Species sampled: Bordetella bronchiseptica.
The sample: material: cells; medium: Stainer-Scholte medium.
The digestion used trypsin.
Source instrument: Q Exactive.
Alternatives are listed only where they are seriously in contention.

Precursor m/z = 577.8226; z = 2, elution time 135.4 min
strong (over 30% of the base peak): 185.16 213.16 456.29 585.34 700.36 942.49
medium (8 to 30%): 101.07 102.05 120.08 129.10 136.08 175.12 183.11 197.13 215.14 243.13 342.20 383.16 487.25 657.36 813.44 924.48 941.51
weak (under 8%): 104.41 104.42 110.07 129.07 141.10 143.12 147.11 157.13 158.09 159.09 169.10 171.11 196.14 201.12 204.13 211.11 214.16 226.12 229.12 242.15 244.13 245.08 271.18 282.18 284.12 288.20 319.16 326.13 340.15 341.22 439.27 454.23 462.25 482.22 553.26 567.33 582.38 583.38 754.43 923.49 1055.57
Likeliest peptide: VIQ[Deamidated]IDEPAIR
Assignment confidence: 0.99
Mods: deamidation on Q3 | Molecular formula: C51H87N13O17 | Mass error: -3.2 ppm | Cleavages seen: 8 of 9 | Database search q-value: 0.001 | Protein match: 5-methyltetrahydropteroyltriglutamate--homocysteine methyltransferase (metE, Q7WKM7) | Location: 606-615 | Observed mass: 1153.631 Da
Labelled peaks: 102.05 immonium E; 141.10 internal-PA-CO; 158.09 y1-NH3; 169.10 internal-PA; 175.12 y1; 185.16 a2; 201.12 internal-ID-CO; 213.16 b2; 215.14 internal-IQ[Deamidated]-CO; 229.12 internal-ID; 243.13 internal-IQ[Deamidated]; 245.08 internal-DE; 271.18 y2-NH3; 282.18 internal-PAI; 288.20 y2; 342.20 b3; 439.27 y4-NH3; 456.29 y4; 567.33 y5-H2O; 585.34 y5; 700.36 y6; 813.44 y7; 924.48 y8-H2O; 942.49 y8; 1055.57 y9